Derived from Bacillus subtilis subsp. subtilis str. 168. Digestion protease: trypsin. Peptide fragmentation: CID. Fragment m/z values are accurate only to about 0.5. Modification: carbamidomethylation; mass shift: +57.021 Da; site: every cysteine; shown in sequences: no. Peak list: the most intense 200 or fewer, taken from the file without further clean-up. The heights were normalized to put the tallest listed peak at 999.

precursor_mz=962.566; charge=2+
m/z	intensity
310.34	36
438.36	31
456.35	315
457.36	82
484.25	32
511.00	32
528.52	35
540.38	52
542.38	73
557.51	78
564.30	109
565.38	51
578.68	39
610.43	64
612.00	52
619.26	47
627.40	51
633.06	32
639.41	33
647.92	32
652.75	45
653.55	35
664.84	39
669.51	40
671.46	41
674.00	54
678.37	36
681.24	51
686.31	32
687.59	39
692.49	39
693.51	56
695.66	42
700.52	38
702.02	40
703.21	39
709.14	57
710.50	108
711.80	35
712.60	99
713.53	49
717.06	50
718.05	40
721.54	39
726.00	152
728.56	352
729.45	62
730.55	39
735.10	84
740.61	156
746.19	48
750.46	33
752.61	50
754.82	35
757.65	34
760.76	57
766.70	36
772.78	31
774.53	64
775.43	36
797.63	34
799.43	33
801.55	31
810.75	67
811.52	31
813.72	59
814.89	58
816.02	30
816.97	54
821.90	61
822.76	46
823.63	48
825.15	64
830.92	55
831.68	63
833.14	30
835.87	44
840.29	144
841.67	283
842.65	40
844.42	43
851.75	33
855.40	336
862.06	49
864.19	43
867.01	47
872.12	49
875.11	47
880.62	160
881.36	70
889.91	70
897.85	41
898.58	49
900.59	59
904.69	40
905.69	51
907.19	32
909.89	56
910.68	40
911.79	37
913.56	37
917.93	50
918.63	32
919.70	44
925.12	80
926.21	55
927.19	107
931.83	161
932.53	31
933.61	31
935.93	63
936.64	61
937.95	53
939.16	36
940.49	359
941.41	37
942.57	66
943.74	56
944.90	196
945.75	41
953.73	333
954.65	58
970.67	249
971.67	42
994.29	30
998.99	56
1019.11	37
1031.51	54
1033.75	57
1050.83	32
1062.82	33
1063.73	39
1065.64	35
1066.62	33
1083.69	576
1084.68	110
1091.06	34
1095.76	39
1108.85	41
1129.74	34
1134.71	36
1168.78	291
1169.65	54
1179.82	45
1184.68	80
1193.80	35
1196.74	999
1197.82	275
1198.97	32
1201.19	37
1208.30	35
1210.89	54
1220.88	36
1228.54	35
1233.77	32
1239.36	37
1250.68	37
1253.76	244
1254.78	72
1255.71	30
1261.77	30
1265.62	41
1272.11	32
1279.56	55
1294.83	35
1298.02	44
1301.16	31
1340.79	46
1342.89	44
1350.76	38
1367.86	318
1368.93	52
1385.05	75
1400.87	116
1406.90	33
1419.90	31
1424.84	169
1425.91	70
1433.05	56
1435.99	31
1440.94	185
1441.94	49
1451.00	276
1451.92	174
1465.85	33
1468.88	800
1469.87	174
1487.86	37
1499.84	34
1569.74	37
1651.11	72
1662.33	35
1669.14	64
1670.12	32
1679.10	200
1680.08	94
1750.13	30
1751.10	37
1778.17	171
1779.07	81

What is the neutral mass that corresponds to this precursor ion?
1923.117 Da, the result of (m/z minus 1.00728) times 2.

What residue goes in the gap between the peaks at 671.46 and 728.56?
It works out to 57.10, which fits glycine (G) (residue mass 57.02).

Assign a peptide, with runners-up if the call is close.
VRVANSITELIGNTPIVK (prob. 0.99)

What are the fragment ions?
y4 at 456.35; y4 iso1 at 457.36; y5 at 557.51; b6-NH3 at 610.43; y6 at 671.46; y7-H2O at 710.50; a7 at 712.60; y7 at 728.56; y7 iso1 at 729.45; b14²⁺ at 735.10; b7 at 740.61; b16²⁺ at 840.29; y8 or b8 at 841.67; p-H2O²⁺ at 953.73; b9 at 970.67; b9 iso1 at 971.67; y10 or b10 at 1083.69; a11 at 1168.78; b11-NH3 at 1179.82; y11 at 1184.68; b11 at 1196.74; b11 iso1 at 1197.82; b12 at 1253.76; b12 iso1 at 1254.78; b13 at 1367.86; b13 iso1 at 1368.93; a14 at 1440.94; b14-H2O at 1451.00; b14 at 1468.88; b14 iso1 at 1469.87; y16 at 1669.14; y16 iso1 at 1670.12; b16 at 1679.10; b16 iso1 at 1680.08; b17 at 1778.17; b17 iso1 at 1779.07

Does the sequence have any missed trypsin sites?
1, after R2.

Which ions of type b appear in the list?
b7, b9, b11, b12, b13, b14, b16 and b17.